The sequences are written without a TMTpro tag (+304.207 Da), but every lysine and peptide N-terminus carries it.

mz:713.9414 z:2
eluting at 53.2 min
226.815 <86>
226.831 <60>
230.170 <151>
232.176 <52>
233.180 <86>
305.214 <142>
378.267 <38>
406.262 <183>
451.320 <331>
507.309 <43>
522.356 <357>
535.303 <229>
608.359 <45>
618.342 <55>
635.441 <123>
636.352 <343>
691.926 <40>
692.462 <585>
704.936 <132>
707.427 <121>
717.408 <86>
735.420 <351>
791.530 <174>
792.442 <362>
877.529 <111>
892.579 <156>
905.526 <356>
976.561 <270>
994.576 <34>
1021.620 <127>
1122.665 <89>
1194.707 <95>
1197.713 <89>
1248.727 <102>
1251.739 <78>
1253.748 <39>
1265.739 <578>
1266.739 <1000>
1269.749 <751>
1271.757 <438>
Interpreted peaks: 305.214 [intact tag], 378.267 [a1], 406.262 [b1], 451.320 [y1], 507.309 [a2], 522.356 [y2], 535.303 [b2], 608.359 [a3], 618.342 [b3-H2O], 635.441 [y3], 636.352 [b3], 692.462 [y4], 704.936 [prec-H2O(2+)], 707.427 [a4], 717.408 [b4-H2O], 735.420 [b4], 791.530 [y5], 792.442 [b5], 877.529 [a6], 892.579 [y6], 905.526 [b6], 976.561 [b7], 1021.620 [y7]
Proposed sequence: TETVGLAK
Match confidence: 0.99
Modifications: only the fixed ones | Chemical formula: C51[13C]14H113N11[15N]4O19 | Precursor mass error: -0.4 ppm | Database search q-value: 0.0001 | Protein match: YusX protein (yusX, Q6MHE7) | Organism: Bdellovibrio bacteriovorus | Order not fixed by the main ion series: none

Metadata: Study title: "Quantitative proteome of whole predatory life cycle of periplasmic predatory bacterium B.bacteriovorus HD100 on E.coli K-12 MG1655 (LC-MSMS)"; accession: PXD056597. This sample is of Bdellovibrio bacteriovorus HD100 origin. Protease for the digest: trypsin. The mass spectrometer used for acquisition was Orbitrap Fusion Lumos.